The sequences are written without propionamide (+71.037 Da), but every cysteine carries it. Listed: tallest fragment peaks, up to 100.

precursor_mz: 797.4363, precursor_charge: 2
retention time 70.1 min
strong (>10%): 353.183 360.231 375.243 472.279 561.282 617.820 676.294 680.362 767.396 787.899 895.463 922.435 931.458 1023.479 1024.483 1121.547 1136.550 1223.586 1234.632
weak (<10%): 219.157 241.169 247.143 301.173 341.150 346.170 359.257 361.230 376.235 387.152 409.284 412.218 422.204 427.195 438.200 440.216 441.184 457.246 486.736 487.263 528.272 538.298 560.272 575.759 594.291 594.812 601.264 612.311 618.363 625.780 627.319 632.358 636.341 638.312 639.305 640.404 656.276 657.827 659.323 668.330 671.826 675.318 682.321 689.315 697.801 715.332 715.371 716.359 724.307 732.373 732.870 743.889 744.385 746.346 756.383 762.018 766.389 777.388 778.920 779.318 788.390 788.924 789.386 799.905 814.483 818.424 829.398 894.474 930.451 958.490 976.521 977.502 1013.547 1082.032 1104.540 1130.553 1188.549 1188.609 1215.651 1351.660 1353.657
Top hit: FVLLPEQSPVSYSK, 99%
Mods: none; Elemental formula: C75H116N16O22; Monoisotopic mass: 1592.8450 Da; Explained intensity: 36%; Cleavages seen: 7 of 13; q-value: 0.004; Protein match: Ubiquitin carboxyl-terminal hydrolase 47 (USP47, Q96K76); Peptide ends: one end was not made by the enzyme; Order taken from the database: F1-V2, P9-K14
Peak assignments:
b2: 247.143
b3: 360.231
int(QSPV): 412.218
y10++: 561.282
y11++: 617.820
int(PEQSPV): 638.312
y6: 680.362
y13-NH3++: 715.371
y7: 767.396
parent-NH3++: 788.924
y8: 895.463
y9: 1024.483
y10-NH3: 1104.540
y10: 1121.547
y11: 1234.632

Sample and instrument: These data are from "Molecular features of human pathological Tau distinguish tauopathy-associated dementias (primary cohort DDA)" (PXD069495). The sample was taken from Homo sapiens. Recorded for this sample: material: cerebral cortex; clinical group: Alzheimer disease; extract: sarkosyl-insoluble fraction. Proteolysis: trypsin. Mass spectrometer: timsTOF Pro.